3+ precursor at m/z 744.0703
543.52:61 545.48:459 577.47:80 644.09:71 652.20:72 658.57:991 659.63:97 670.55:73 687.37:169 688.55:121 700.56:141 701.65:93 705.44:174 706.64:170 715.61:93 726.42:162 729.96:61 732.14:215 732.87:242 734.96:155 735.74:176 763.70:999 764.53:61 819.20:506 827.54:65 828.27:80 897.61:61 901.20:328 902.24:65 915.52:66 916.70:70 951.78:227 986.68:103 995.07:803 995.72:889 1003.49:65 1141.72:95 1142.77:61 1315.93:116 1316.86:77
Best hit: IQSTFQPIPEPHVEELPIR
Est. probability: 0.90
PTMs: none
Chemical formula: C102H160N26O30
Theoretical neutral mass: 2229.1794 Da
Backbone bonds with an ion: 7 of 18
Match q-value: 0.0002
Taxon: Acidithiobacillus caldus
Marked peaks:
mz,ion
545.48,y9++
577.47,b5
658.57,y11++
687.37,b6-H2O
705.44,b6
763.70,y13++
827.54,y14++
897.61,b8-H2O
901.20,y15++
915.52,b8
951.78,y16++
995.07,y17++
1141.72,b10
1142.77,b10 iso1
1315.93,y11
1316.86,y11 iso1

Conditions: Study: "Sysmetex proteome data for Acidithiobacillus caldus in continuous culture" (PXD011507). The origin of the sample is Acidithiobacillus caldus. Experimental condition: strain: DSM 8584; genome: GCF_000175575.2; setting: axenic continuous culture, 38 °C; medium: Mackintosh basal salt medium with 5 mM potassium tetrathionate, pH 2.0. The digest was prepared with trypsin. Instrument = LTQ Orbitrap Elite; fragmentation = CID. MS2 resolution: low (0.5 m/z tolerance).